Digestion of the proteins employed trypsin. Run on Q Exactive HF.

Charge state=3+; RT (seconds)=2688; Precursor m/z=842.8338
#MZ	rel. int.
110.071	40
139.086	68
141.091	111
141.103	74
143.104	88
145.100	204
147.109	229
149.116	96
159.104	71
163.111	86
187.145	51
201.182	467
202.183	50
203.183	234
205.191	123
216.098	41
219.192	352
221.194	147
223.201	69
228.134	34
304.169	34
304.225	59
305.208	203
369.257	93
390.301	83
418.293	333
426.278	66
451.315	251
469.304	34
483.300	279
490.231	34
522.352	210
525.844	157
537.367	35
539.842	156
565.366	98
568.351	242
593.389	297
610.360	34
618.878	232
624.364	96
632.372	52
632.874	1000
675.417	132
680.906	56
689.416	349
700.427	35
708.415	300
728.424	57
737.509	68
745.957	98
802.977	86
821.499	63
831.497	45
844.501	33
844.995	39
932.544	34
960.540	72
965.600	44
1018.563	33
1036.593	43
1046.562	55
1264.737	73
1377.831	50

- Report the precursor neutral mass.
  2525.480 Da = 3 × (m/z − 1.00728).

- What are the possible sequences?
    [+304.2054]-K[+304.2054]NNLGELINTLN[+0.9840]AAK[+304.2054] | 99%

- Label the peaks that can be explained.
  216.098 -> NT internal | 228.134 -> NL internal | 305.208 -> tag ion | 369.257 -> b1^2 | 426.278 -> b2^2 | 451.315 -> y1 | 483.300 -> b3^2 | 522.352 -> y2 | 539.842 -> b4^2 | 568.351 -> b5^2 | 593.389 -> y3 | 624.364 -> b6-NH3^2 | 632.874 -> b6^2 | 680.906 -> b7-NH3^2 | 689.416 -> b7^2 | 708.415 -> y4 | 737.509 -> b1 | 745.957 -> b8^2 | 802.977 -> b9^2 | 821.499 -> y5 | 844.501 -> b10-H2O^2 | 844.995 -> b10-NH3^2 | 965.600 -> b3 | 1036.593 -> y7 | 1264.737 -> b6 | 1377.831 -> b7

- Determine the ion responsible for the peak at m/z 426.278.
  The ion observed at m/z 426.278 is b2^2. It represents the first 2 residues (KN), charge 2+.

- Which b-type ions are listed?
  b1, b2, b3, b4, b5, b6, b7, b8 and b9.